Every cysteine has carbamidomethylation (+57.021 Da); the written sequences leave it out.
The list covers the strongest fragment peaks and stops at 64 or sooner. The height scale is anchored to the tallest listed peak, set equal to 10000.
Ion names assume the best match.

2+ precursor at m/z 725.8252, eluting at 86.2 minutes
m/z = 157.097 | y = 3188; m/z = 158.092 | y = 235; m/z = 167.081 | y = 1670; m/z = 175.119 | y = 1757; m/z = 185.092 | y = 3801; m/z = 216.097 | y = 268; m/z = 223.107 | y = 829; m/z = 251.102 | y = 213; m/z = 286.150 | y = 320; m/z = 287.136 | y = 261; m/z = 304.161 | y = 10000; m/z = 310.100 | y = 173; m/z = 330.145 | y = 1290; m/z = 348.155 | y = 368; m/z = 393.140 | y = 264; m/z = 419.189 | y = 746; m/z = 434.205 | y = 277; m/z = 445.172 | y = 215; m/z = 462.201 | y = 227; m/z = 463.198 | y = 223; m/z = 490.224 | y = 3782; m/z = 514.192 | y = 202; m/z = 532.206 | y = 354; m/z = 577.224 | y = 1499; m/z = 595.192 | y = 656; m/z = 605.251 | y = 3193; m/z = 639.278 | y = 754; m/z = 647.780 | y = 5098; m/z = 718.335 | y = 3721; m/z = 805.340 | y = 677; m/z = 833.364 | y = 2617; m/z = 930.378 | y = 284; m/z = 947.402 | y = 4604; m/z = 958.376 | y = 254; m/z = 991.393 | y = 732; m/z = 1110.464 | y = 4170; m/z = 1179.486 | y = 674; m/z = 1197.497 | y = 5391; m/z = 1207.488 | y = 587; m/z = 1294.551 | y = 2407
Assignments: b2 (157.097), y1-NH3 (158.092), int PS-H2O (167.081), y1 (175.119), int PS (185.092), int SY-CO (223.107), int SY (251.102), y2-H2O (286.150), y2-NH3 (287.136), y2 (304.161), int PSY-H2O (330.145), int PSY (348.155), int YND (393.140), y3 (419.189), int PSYN (462.201), y4 (490.224), int PSYND (577.224), y5 (605.251), y11(2+) (647.780), y6 (718.335), y7 (833.364), y8-NH3 (930.378), y8 (947.402), y9 (1110.464), y10-H2O (1179.486), y10 (1197.497), y11 (1294.551)
Candidate sequences:
1. GVPSYNDLDADER [confident]
Elemental formula: C60H91N17O25
Calculated mass: 1449.6372 Da
Intensity explained: 92%
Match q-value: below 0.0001
Source protein: Phosphate transporter (PA4292, Q9HWA8)
Taxon: Pseudomonas aeruginosa

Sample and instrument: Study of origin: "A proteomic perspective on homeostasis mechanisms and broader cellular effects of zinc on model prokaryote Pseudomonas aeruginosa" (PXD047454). The material is from Pseudomonas aeruginosa PAO1. Recorded for this sample: material: cells; medium: M9 minimal medium; time: 16 h (mid-log phase). Peptides were produced with trypsin as the protease. MS used: Q Exactive.